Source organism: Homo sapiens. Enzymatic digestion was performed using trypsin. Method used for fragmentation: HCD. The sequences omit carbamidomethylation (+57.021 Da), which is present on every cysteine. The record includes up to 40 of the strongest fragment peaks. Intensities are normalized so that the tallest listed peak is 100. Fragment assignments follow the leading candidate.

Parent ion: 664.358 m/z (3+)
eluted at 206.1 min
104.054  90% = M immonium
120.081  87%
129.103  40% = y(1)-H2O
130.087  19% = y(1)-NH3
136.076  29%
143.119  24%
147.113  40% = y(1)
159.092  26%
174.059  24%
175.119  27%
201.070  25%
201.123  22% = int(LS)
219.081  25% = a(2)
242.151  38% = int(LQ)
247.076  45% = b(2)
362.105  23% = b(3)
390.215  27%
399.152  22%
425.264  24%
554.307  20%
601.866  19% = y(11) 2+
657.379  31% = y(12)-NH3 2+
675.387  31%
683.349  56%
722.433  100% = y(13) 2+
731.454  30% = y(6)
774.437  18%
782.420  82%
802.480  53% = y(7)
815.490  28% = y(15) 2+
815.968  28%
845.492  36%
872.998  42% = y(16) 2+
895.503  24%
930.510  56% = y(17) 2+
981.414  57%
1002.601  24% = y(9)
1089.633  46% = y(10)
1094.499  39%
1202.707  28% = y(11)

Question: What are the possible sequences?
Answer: MDDSVLQLSTVASELVRK (firm)

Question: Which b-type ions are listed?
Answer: b2 and b3.